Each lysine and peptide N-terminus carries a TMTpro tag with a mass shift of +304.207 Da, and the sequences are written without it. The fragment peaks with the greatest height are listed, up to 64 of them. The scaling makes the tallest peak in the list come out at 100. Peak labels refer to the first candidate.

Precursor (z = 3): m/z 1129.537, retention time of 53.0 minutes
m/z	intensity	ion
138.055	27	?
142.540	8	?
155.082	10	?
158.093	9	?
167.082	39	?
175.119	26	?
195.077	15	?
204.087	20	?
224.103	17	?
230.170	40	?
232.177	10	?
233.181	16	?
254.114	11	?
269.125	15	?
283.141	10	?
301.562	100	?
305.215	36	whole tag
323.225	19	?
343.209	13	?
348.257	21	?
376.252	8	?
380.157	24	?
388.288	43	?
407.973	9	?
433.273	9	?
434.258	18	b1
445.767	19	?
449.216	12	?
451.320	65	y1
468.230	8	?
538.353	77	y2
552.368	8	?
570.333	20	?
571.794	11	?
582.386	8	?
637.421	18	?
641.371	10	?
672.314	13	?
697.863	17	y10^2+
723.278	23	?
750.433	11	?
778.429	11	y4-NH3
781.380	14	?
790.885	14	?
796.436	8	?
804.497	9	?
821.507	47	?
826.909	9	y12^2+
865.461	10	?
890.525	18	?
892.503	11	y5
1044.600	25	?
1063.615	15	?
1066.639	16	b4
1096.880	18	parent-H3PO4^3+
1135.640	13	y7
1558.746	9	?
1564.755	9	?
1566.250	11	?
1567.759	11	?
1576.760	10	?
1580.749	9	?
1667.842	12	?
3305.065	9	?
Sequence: EKAEEEGGS(ph)EEEGSDRSPQESK
Match confidence: 0.90
Calculated monoisotopic mass: 3385.5980 Da
From protein: Neurofilament medium polypeptide (Nefm, P08553)
Organism: Mus musculus
Neutral mass: 3385.589 Da

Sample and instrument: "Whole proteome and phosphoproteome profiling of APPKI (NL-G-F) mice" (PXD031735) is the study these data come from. organism=Mus musculus. Sample conditions: material: brain. Peptides were produced with trypsin as the protease. For these measurements the instrument was Q Exactive HF and fragmentation was done by HCD.